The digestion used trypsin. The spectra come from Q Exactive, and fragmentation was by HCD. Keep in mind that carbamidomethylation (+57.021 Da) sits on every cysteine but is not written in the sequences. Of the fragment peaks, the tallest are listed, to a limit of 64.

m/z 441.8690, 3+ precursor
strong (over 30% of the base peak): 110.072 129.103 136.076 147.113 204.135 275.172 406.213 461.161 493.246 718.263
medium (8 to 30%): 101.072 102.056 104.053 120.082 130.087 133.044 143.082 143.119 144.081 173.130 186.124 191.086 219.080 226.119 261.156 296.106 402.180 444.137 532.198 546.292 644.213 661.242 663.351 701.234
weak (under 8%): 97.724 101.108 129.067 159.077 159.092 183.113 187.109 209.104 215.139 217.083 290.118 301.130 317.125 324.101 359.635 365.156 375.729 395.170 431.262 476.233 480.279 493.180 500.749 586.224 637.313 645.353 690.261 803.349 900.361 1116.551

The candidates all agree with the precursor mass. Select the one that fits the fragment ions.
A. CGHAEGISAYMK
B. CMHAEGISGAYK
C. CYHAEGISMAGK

C fits best. Compare the matched b and y ions: 1 for A, 1 for B and 13 for C.

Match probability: 99%
Labelled peaks: 101.072: AG-CO internal; 101.108: imm(K); 102.056: imm(E); 104.053: imm(M); 110.072: imm(H); 129.067: AG internal; 129.103: y1-H2O; 130.087: y1-NH3; 133.044: a1; 136.076: imm(Y); 147.113: y1; 186.124: y2-H2O; 187.109: y2-NH3; 191.086: SM-CO internal; 204.135: y2; 209.104: HA internal; 219.080: SM internal; 275.172: y3; 290.118: SMA internal; 296.106: a2; 301.130: YH internal; 324.101: b2; 359.635: b6(2+); 395.170: HAEG internal; 406.213: y4; 461.161: b3; 493.246: y5; 500.749: y10(2+); 532.198: b4; 661.242: b5; 663.351: y7; 718.263: b6; 900.361: b8-H2O